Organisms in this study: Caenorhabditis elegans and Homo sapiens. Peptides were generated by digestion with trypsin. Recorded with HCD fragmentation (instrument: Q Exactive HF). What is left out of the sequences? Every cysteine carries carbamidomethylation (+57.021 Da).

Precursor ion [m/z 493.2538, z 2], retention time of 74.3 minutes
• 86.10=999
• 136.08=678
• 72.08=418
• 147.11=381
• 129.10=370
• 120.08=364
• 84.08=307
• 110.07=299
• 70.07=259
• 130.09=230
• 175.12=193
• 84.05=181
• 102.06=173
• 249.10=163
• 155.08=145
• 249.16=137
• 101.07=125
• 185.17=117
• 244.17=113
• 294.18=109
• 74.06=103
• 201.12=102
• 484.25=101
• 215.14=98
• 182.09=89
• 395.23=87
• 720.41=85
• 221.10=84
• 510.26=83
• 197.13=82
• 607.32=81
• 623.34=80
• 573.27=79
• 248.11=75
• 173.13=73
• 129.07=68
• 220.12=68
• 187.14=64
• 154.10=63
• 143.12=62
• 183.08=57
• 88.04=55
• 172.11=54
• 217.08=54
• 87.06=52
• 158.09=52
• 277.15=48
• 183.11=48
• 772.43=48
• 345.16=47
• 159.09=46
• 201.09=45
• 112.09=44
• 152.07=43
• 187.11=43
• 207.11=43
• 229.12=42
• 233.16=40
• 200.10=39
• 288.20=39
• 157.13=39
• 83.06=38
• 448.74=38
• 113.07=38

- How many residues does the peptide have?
  Residues: 8.

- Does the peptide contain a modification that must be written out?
  No, none.

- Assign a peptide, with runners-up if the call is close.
  1. QAYLDTFK | 99%

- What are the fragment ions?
  74.06 [T immonium] | 84.05 [Q-NH3 immonium] | 84.08 [K-NH3 immonium] | 86.10 [L/I immonium] | 88.04 [D immonium] | 101.07 [a1] | 120.08 [F immonium] | 129.10 [y1-H2O] | 130.09 [y1-NH3] | 136.08 [Y immonium] | 147.11 [y1] | 172.11 [a2] | 182.09 [b2-H2O] | 183.08 [b2-NH3] | 200.10 [b2] | 201.12 [LD-CO internal] | 217.08 [DT internal] | 229.12 [LD internal] | 277.15 [y2-NH3] | 294.18 [y2] | 345.16 [b3-H2O] | 395.23 [y3] | 484.25 [precursor-H2O++] | 510.26 [y4] | 573.27 [b5-H2O] | 623.34 [y5]

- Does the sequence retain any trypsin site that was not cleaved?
  None.

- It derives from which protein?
  Putative UDP-glucuronosyltransferase ugt-58 (ugt-58, Q20086, Caenorhabditis elegans), residues 314 to 321.

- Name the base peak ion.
  The ion observed at m/z 86.10 is L/I immonium. It represents the immonium ion of leucine or isoleucine.

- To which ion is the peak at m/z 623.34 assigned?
  The signal at m/z 623.34 is annotated y5: the last 5 residues (LDTFK), charge 1+.